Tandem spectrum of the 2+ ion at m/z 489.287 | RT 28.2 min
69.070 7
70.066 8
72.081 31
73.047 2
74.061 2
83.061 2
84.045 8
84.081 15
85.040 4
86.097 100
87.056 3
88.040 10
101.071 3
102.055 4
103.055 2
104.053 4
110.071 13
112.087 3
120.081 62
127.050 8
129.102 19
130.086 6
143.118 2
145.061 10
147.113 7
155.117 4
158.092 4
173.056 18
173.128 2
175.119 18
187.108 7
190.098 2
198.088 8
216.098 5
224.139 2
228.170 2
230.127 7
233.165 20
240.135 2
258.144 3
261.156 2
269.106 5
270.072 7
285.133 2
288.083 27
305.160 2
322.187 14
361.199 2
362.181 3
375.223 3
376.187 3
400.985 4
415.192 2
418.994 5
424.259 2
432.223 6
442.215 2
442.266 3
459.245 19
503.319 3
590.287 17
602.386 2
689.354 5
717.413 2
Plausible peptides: {"IFDVKVEK": "99%"}
Chemical formula: C46H76N10O13
Calculated monoisotopic mass: 976.5593 Da
Precursor neutral mass: 976.559 Da
Order not shown by the fragments: I1-F2, V6-E7
Interpreted peaks: 72.081 imm. V, 84.045 imm. E-H2O, 84.081 imm. K-NH3, 86.097 imm. L/I, 88.040 imm. D, 102.055 imm. E, 120.081 imm. F, 129.102 y1-H2O+, 130.086 y1-NH3+, 147.113 y1+, 228.170 VK internal, 233.165 a2+, 258.144 y2-H2O+, 261.156 b2+, 375.223 y3+, 376.187 b3+, 442.266 DVKV internal, 503.319 y4+, 602.386 y5+, 717.413 y6+
Further peaks fit a co-eluting peptide: DGDVMHFR/2 at m/z 488.72, with 173.056 b2+, 175.119 y1+, 288.083 b3+, 322.187 y2+, 459.245 y3+, 590.287 y4+, 689.354 y5+

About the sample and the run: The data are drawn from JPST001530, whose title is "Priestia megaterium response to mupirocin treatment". The sample material stems from Priestia megaterium NBRC 15308 = ATCC 14581. The sample: strain: NBRC 15308 (ATCC 14581). Digest: trypsin. The mass spectrometer was Q Exactive.